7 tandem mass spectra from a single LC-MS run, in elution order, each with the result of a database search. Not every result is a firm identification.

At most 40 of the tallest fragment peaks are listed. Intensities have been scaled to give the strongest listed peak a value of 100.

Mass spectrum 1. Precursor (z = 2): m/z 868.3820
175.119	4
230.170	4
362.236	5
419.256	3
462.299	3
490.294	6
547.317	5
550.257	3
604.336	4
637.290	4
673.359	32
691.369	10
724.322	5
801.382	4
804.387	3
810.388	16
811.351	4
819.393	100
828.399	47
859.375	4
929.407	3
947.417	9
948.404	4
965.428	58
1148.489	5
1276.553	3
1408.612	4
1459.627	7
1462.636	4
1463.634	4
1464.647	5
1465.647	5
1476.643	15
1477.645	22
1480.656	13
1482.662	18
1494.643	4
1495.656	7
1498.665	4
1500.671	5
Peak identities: 175.12 is y1, 362.24 is b1, 419.26 is b2, 462.30 is a3, 490.29 is b3, 547.32 is b4, 550.26 is y6, 604.34 is b5, 637.29 is y7, 673.36 is b6-H3PO4, 724.32 is y8, 811.35 is y9, 819.39 is prec-H3PO4++, 859.38 is prec-H2O++, 947.42 is y11-H2O, 948.40 is y11-NH3, 965.43 is y11, 1148.49 is y14-H3PO4, 1276.55 is y16-H3PO4
Proposed sequence: [TMTpro]-GGAGGS[Phospho]PGSSSGSGSSR 99%
Modifications: a TMTpro tag on the N-terminus and phosphorylation on S6
Error: -0.0 ppm

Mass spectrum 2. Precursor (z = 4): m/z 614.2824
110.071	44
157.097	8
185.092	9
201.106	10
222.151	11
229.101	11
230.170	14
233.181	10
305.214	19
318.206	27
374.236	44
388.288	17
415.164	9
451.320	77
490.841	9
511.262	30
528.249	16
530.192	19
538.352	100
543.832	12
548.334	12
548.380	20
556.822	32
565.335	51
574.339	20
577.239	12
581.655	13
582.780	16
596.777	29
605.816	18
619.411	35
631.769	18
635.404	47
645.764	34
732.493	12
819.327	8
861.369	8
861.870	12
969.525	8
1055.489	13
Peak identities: 110.07 is Imm-H, 157.10 is int PS-CO, 185.09 is int PS, 201.11 is int PM-CO, 229.10 is int PM, 305.21 is whole tag, 318.21 is y3++, 415.16 is int PMAD, 451.32 is y1, 528.25 is b7-H3PO4++, 530.19 is int PMADD, 538.35 is y2, 577.24 is b7++, 596.78 is b8-H3PO4++, 635.40 is y3, 645.76 is b8++, 861.37 is b13-H3PO4++, 861.87 is b13-H3PO4++ 13C, 1055.49 is b7-H3PO4
Proposed sequence: [TMTpro]-S[Phospho]PASC[Carbamidomethyl]HEHPMADDPSK[TMTpro] 85%
Modifications: a TMTpro tag on the N-terminus, phosphorylation on S1, carbamidomethylation on C5 and a TMTpro tag on K16
Error: +0.1 ppm

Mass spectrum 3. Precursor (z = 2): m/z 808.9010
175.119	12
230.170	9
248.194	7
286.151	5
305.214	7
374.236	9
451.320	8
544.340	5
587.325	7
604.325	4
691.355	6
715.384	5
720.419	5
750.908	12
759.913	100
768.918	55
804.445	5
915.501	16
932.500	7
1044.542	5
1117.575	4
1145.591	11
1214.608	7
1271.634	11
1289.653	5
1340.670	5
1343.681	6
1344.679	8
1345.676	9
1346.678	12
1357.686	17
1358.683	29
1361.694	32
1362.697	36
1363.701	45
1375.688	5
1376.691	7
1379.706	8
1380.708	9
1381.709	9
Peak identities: 175.12 is y1, 286.15 is y2-NH3, 305.21 is whole tag, 587.33 is y5, 604.33 is b3-H3PO4, 691.36 is b4-H3PO4, 715.38 is y6, 759.91 is prec-H3PO4++, 804.45 is b5-H3PO4, 915.50 is y8, 932.50 is b6-H3PO4, 1044.54 is y9, 1117.58 is b8-H3PO4, 1145.59 is y10
Proposed sequence: [TMTpro]-S[Phospho]TESLQANVQR 99%
Modifications: a TMTpro tag on the N-terminus and phosphorylation on S1
Error: -1.1 ppm

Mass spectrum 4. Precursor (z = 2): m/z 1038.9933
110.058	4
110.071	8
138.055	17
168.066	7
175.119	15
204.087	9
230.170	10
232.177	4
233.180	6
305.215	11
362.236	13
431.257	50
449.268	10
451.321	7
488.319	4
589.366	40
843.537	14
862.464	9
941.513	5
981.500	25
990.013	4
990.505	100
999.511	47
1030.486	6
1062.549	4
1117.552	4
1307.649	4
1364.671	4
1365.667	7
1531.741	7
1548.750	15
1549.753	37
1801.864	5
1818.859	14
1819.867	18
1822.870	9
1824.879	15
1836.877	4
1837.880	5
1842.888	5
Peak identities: 175.12 is y1, 305.22 is whole tag, 362.24 is b1, 431.26 is b2-H3PO4, 488.32 is y4, 589.37 is y5, 862.46 is y8, 990.01 is prec-H3PO4++, 1030.49 is prec-NH3++, 1062.55 is y10, 1117.55 is b10-H3PO4, 1307.65 is y13, 1364.67 is y14, 1548.75 is y16
Proposed sequence: [TMTpro]-GS[Phospho]PSGGSTAEASDTLSIR 98%
Modifications: a TMTpro tag on the N-terminus and phosphorylation on S2
Error: +1.1 ppm

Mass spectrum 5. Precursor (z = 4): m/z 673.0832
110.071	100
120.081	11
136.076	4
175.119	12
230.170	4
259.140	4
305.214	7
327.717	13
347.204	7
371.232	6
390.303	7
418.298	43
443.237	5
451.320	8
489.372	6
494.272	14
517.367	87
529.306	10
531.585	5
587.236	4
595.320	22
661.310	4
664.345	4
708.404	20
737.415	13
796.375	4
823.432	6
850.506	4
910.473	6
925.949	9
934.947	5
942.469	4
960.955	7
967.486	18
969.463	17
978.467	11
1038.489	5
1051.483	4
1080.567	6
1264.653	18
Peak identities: 110.07 is Imm-H, 120.08 is Imm-F, 175.12 is y1, 259.14 is y2-NH3, 305.21 is whole tag, 327.72 is b3++, 347.20 is y3, 371.23 is b4++, 390.30 is a1, 418.30 is b1, 489.37 is a2, 494.27 is y4, 517.37 is b2, 595.32 is y5, 661.31 is b16+++, 664.35 is b10-H3PO4++, 708.40 is y6, 796.38 is b12-H2O++, 823.43 is y7, 925.95 is y18-H3PO4++, 942.47 is b16-H3PO4++, 967.49 is y9, 969.46 is y19-H3PO4++, 1080.57 is y10, 1264.65 is y12
Proposed sequence: [TMTpro]-LVHSGSGC[Carbamidomethyl]RS[Phospho]PSLGSDLTFATR 80% or [TMTpro]-LVHSGS[Phospho]GC[Carbamidomethyl]RSPSLGSDLTFATR 10%

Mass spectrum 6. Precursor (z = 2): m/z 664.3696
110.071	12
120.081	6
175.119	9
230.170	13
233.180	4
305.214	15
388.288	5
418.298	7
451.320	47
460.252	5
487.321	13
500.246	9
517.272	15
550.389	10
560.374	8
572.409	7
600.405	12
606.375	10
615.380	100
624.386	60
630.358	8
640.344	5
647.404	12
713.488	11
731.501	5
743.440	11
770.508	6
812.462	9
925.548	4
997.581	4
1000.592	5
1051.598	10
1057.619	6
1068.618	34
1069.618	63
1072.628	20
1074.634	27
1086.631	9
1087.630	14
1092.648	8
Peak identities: 175.12 is y1, 305.21 is whole tag, 418.30 is b1, 460.25 is y4, 487.32 is b2-H3PO4, 500.25 is y5-NH3, 517.27 is y5, 600.41 is b3-H3PO4, 615.38 is prec-H3PO4++, 630.36 is y6, 713.49 is b4-H3PO4, 743.44 is y7, 770.51 is b5-H3PO4, 812.46 is y8-H3PO4
Proposed sequence: [TMTpro]-LS[Phospho]IIGPTSR 99%
Modifications: a TMTpro tag on the N-terminus and phosphorylation on S2
Error: +1.0 ppm

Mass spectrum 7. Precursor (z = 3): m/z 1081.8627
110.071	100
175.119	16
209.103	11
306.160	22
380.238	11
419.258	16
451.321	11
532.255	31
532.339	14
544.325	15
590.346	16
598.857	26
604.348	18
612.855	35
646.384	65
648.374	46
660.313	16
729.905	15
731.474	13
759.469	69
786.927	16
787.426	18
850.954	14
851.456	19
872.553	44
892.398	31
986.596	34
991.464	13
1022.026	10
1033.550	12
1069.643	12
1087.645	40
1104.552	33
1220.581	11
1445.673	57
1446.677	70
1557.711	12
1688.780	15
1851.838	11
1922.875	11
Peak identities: 110.07 is Imm-H, 175.12 is y1, 209.10 is int HA, 306.16 is y2, 419.26 is b1, 532.26 is y4, 532.34 is b2, 612.86 is b8++, 646.38 is b3, 648.37 is b9++, 660.31 is y5, 729.91 is b10++, 731.47 is a4, 759.47 is b4, 786.93 is b11++, 787.43 is b11++ 13C, 850.95 is b12++, 851.46 is b12++ 13C, 872.55 is b5, 892.40 is y7-H3PO4, 986.60 is b6, 991.46 is y8-H3PO4, 1087.65 is b7, 1104.55 is y9-H3PO4, 1445.67 is y12-H3PO4, 1446.68 is y12-H3PO4 13C
Proposed sequence: [TMTpro]-NLNIINTHAYNQPEDLVYS[Phospho]QPEMR 90%
Modifications: a TMTpro tag on the N-terminus and phosphorylation on S19
Error: +8.3 ppm

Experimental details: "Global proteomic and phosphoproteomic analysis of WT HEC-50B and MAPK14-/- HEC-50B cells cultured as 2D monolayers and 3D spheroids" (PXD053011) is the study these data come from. This one is from Homo sapiens. The proteins underwent trypsin digestion. Instrument: Orbitrap Exploris 480; fragmentation: HCD.